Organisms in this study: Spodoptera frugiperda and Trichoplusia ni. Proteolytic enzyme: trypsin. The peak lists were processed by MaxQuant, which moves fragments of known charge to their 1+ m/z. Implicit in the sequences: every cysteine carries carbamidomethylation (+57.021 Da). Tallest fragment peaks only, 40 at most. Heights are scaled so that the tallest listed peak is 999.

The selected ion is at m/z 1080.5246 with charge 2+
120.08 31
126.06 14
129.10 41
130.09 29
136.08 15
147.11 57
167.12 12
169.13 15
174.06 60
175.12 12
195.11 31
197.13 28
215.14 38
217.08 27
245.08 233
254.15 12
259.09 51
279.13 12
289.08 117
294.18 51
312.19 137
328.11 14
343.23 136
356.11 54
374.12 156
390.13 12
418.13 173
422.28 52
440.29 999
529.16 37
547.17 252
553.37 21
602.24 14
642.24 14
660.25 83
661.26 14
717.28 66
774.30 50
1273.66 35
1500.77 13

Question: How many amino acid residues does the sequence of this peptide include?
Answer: 19 residues in total.

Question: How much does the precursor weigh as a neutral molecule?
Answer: The value is 2159.035 Da, the product of (m/z − 1.00728) and 2.

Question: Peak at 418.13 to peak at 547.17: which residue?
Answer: The step is 129.04; glutamate (E) has residue mass 129.04 and matches it.

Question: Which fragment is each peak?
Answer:
  120.08 F immonium
  129.10 y1-H2O
  130.09 y1-NH3
  147.11 y1
  167.12 int(PP-CO)
  169.13 int(PV-CO)
  174.06 b1
  195.11 int(PP)
  197.13 int(PV)
  215.14 int(LT)
  217.08 int(DE-CO)
  245.08 int(DE)
  259.09 int(EE)
  289.08 b2
  294.18 int(PPV)
  343.23 y3
  356.11 int(DEE-H2O)
  374.12 int(DEE)
  390.13 a3
  418.13 b3
  422.28 y4-H2O
  440.29 y4
  529.16 b4-H2O
  547.17 b4
  553.37 y5
  642.24 b5-H2O
  660.25 b5
  717.28 b6
  774.30 b7
  1273.66 y11

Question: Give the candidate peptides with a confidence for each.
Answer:
1) [Acetyl]-MDEELGGLTEDDFLLPPVK (prob. 99%)

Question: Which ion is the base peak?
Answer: That peak, m/z 440.29, is y4: the last 4 residues (PPVK), charge 1+.

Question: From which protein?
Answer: Protein archease-like (LOC118262741, A0A2H1WEF7, Spodoptera frugiperda), residues 1 to 19.